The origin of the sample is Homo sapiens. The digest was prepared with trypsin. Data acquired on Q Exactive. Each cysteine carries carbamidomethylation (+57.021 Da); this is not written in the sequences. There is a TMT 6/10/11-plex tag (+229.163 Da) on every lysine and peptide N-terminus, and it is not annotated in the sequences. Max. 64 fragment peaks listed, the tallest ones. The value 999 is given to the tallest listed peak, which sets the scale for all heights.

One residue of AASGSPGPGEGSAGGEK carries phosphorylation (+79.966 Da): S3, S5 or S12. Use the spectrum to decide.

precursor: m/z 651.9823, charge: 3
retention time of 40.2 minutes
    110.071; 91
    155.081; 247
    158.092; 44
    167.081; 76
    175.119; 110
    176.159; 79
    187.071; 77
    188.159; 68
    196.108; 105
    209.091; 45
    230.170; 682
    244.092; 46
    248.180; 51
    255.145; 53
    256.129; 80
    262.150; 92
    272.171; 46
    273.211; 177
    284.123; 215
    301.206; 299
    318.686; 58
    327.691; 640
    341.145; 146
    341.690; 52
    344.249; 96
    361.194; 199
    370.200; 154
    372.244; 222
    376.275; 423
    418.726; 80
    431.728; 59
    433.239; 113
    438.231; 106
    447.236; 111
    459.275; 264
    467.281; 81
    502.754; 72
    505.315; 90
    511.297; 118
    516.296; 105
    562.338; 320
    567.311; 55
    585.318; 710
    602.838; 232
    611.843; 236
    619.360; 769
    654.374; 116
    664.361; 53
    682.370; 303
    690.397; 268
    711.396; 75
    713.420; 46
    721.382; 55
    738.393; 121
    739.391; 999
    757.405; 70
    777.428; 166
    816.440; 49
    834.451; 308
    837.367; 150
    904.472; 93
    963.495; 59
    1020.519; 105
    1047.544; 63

AASGS[Phospho]PGPGEGSAGGEK, with S5 as the site. When tested against b(3) at 459.275 and b(4) at 516.296, the placement at S5 holds and the placement at S3 does not. There is a fit between y(6) at 777.428, y(7) at 834.451 and b(7) at 837.367 and S5, and none between y(6) at 777.428, y(7) at 834.451 and b(7) at 837.367 and S12.

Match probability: 99%
Peak annotations:
- 739.391: b(7)-H3PO4
- 619.360: y(4)
- 585.318: b(5)-H3PO4
- 230.170: whole tag
- 376.275: y(1)
- 562.338: y(3)
- 834.451: y(7)
- 682.370: b(6)-H3PO4
- 301.206: b(1)
- 690.397: y(5)
- 459.275: b(3)
- 155.081: internal PG
- 372.244: b(2)
- 284.123: internal PGE
- 273.211: a(1)
- 777.428: y(6)
- 837.367: b(7)
- 341.145: internal GPGE
- 1020.519: y(9)
- 516.296: b(4)
- 344.249: a(2)
- 505.315: y(2)
- 187.071: internal GE
- 963.495: y(8)
- 816.440: y(7)-H2O
- 244.092: internal GEG